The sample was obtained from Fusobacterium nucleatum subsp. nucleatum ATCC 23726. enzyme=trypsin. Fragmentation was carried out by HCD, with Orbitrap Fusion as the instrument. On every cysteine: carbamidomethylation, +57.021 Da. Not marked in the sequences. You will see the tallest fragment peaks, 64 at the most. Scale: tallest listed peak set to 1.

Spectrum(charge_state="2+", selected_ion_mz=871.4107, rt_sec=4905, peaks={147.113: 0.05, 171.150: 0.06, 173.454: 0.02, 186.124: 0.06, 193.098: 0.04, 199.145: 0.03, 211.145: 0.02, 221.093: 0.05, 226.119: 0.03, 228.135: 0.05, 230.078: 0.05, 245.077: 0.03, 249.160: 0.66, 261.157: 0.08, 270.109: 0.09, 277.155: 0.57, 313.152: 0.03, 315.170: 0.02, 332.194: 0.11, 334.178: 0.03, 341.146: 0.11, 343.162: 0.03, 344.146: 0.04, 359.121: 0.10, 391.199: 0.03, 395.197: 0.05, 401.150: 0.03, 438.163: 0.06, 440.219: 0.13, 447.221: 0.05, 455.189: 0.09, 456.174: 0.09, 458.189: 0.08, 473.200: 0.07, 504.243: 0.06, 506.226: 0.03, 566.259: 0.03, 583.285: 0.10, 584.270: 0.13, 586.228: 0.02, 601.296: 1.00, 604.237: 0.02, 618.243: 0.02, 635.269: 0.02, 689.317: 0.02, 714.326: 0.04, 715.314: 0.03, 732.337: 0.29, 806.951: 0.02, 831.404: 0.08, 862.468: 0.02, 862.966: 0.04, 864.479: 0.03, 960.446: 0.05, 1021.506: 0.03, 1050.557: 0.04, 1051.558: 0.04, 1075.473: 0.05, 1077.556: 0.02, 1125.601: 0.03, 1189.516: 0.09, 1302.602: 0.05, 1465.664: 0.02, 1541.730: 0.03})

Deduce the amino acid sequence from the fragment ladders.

The precursor ion at m/z 871.4107 carries charge 2+, so its neutral mass is 1740.807 Da.

y ions read from the C-terminal end; the starting point is water plus a proton (19.018):
y1 147.113: +128.095 = K
y2 261.157: +114.044 = N
y3 332.194: +71.037 = A
y4 447.221: +115.027 = D
y5 504.243: +57.022 = G
y6 601.296: +97.053 = P
y7 732.337: +131.041 = M
y8 831.404: +99.067 = V
y9 960.446: +129.042 = E
y10 1075.473: +115.027 = D
y11 1189.516: +114.043 = N
y12 1302.602: +113.086 = L/I
y13 1465.664: +163.062 = Y
MH+ exceeds the last y ion by 276.15, corresponding to perhaps L/I + Y (order unknown)

Take a proton (1.007) as the start and read the b series from the N-terminus:
b2 277.155: +276.148 = perhaps L/I + Y (order unknown)
b3 440.219: +163.064 = Y

Combined: <276.148>YLNDEVMPGDANK. These steps give only the mass of each gap. L = Leu or Ile.

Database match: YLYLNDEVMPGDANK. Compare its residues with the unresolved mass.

276.148 Da is YL, whose residues add up to 276.147.
Peptide mass: 1740.803 Da (calculated).

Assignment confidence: confident
Annotated peaks: 147.113 [y1+], 261.157 [y2+], 332.194 [y3+], 447.221 [y4+], 504.243 [y5+], 601.296 [y6+], 732.337 [y7+], 831.404 [y8+], 960.446 [y9+], 1075.473 [y10+], 1189.516 [y11+], 1302.602 [y12+], 1465.664 [y13+], 277.155 [b2+], 440.219 [b3+], 315.170 [y3-NH3+], 583.285 [y6-H2O+], 584.270 [y6-NH3+], 714.326 [y7-H2O+], 715.314 [y7-NH3+], 249.160 [a2+], 228.135 [internal LN], 230.078 [internal ND], 245.077 [internal DE], 270.109 [internal PGD], 341.146 [internal PGDA], 343.162 [internal LND], 344.146 [internal DEV], 359.121 [internal NDE], 391.199 [internal YLN], 401.150 [internal MPGD], 455.189 [internal PGDAN], 458.189 [internal NDEV], 506.226 [internal YLND]